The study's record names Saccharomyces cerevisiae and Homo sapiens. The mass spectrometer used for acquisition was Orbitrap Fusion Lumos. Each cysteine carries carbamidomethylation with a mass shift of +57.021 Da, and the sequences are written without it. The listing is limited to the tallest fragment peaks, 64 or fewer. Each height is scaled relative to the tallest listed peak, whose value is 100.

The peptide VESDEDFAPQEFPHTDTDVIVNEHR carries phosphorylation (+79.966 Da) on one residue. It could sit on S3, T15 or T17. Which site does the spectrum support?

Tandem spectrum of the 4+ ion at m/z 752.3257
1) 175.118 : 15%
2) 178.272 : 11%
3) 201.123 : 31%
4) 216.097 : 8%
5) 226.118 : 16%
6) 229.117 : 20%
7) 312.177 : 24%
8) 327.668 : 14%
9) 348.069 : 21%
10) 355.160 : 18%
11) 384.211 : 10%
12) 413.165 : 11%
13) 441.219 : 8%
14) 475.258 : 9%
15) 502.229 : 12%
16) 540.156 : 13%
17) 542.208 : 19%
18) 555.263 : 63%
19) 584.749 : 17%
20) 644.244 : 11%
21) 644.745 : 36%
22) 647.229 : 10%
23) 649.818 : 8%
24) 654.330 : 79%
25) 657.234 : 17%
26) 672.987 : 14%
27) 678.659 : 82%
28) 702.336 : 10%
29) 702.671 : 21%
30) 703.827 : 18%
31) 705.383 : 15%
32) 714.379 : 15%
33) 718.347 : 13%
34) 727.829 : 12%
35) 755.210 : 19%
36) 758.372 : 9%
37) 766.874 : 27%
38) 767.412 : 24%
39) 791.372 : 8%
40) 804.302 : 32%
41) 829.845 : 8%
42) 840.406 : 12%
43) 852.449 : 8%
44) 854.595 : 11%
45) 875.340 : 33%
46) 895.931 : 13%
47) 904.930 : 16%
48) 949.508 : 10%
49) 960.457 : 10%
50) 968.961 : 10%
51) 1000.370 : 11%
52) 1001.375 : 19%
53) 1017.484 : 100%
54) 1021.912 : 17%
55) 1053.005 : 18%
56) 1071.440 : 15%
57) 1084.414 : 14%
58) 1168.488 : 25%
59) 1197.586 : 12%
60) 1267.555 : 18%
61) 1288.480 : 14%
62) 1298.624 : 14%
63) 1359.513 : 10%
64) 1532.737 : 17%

The site of modification is S3; the peptide is VES(+79.97)DEDFAPQEFPHTDTDVIVNEHR. Agreement with y17 3+ at 678.659, y13 2+ at 766.874 and y17 2+ at 1017.484 is found for S3 but not for T15. What is seen for y17 3+ at 678.659, y13 2+ at 766.874 and y17 2+ at 1017.484 fits S3 and does not fit T17.

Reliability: 99%
Peak identities: y1 = 175.118; a2 = 201.123; internal PQ = 226.118; b2 = 229.117; y2 = 312.177; y5 2+ = 327.668; internal PQE = 355.160; y6 2+ = 384.211; b4-H3PO4 = 413.165; y3 = 441.219; internal PQEF = 502.229; b5-H3PO4 = 542.208; y4 = 555.263; y11 2+ = 649.818; y5 = 654.330; b6-H3PO4 = 657.234; y17 3+ = 678.659; y18 3+ = 702.336; y18 3+ isotope = 702.671; y12 2+ = 718.347; parent-H3PO4 4+ = 727.829; b6 = 755.210; y13 2+ = 766.874; y6 = 767.412; b7-H3PO4 = 804.302; y14 2+ = 840.406; b8-H3PO4 = 875.340; y15-H2O 2+ = 895.931; y15 2+ = 904.930; y16 2+ = 968.961; y17 2+ = 1017.484; b18-H3PO4 2+ = 1021.912; y18 2+ = 1053.005; b19-H3PO4 2+ = 1071.440; y10 = 1197.586; y11 = 1298.624; y13 = 1532.737